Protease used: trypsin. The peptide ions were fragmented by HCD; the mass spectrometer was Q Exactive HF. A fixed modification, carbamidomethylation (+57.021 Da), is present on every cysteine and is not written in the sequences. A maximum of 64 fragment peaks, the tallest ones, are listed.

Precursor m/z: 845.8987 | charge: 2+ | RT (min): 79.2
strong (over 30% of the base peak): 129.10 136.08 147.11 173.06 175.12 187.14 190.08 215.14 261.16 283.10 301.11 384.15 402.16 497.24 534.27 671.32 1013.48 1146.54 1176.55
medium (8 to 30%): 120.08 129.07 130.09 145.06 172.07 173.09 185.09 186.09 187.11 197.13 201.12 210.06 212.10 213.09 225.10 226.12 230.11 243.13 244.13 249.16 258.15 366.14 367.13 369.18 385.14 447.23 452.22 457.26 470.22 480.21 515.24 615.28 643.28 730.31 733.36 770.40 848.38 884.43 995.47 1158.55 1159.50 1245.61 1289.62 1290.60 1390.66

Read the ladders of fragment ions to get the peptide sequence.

With m/z 845.8987 and charge 2+, the precursor has a neutral mass of 1689.783 Da.

Here is the y series, read from the C-terminus and starting from water plus a proton (19.018):
y1 147.11: +128.09 = K
y2 261.16: +114.05 = N
y3 447.23: +186.07 = W
y4 534.27: +87.04 = S
y5 671.32: +137.05 = H
y6 770.40: +99.08 = V
y7 884.43: +114.03 = N
y8 1013.48: +129.05 = E
y9 1176.55: +163.07 = Y
y10 1289.62: +113.07 = L/I
y11 1390.66: +101.04 = T
End of the y ladder to MH+: 300.13 = tentatively H + Y, or N + W, order unknown

b fragments, read from the N-terminus, starting with one proton (1.007):
b2 173.06: +172.05 = tentatively D + G, order unknown
b3 301.11: +128.05 = Q
b4 402.16: +101.05 = T
b5 515.24: +113.08 = L/I

What the steps support is [172.05 Da]QTLYENVHSWNK; they leave the rest open. Mass does not tell L from I, so L stands for either.

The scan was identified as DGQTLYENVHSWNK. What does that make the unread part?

172.05 = DG (calculated 172.048)
Whole peptide: calculated 1689.775 Da, measured 1689.783.

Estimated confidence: firm
Explained peaks: y1-H2O+ at 129.10 | y1-NH3+ at 130.09 | immonium Y at 136.08 | a2+ at 145.06 | y1+ at 147.11 | b2+ at 173.06 | internal GQ at 186.09 | internal TL-CO at 187.14 | internal TL-H2O at 197.13 | internal QT-H2O at 212.10 | internal TL at 215.14 | internal HS at 225.10 | internal QT at 230.11 | y2-NH3+ at 244.13 | y2+ at 261.16 | b3-H2O+ at 283.10 | b3+ at 301.11 | b4-H2O+ at 384.15 | b4-NH3+ at 385.14 | b4+ at 402.16 | y3+ at 447.23 | b5-H2O+ at 497.24 | b5+ at 515.24 | y4+ at 534.27 | y5+ at 671.32 | y6+ at 770.40 | y7+ at 884.43 | y8-H2O+ at 995.47 | y8+ at 1013.48 | y9-H2O+ at 1158.55 | y9-NH3+ at 1159.50 | y9+ at 1176.55 | y10+ at 1289.62 | y11+ at 1390.66